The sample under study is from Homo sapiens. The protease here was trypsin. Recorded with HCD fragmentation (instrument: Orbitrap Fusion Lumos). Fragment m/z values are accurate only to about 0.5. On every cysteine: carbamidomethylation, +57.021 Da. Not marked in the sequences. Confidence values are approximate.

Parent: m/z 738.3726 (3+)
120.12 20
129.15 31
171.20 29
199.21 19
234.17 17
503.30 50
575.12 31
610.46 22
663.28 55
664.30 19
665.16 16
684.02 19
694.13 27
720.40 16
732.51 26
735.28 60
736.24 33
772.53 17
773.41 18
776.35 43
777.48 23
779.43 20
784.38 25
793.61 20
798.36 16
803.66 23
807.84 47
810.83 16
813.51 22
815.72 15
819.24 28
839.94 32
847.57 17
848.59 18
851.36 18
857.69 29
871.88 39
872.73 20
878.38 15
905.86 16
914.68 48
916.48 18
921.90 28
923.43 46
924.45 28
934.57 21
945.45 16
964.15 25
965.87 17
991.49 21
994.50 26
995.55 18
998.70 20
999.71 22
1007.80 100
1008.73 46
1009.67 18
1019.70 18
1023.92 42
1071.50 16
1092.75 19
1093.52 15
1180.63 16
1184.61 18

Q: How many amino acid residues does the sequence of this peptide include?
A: The peptide is 21 residues long.

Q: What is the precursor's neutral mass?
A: 2212.096 Da, i.e. (m/z − 1.00728) × 3.

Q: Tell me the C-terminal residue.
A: The residue is arginine (R).

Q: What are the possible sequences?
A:
1. TPHGIILDSVDAAFICPGSSR	almost certain, 99%

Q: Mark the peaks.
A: y5 503.30; y6 +C 663.28; y7 +I 776.35; y8 +F 923.43; y9 +A 994.50; y11 +DA 1180.63; y13++ +SV 684.02; y15++ +LD 798.36; y19++ 1007.80; b2 +TP 199.21; b9 934.57; b11++ +VD 575.12; b12++ +A 610.46; b9-H2O 916.48; a2 171.20; imm(F) 120.12; y6 isotope 664.30; y7 isotope 777.48; y8 isotope 924.45; y9 isotope 995.55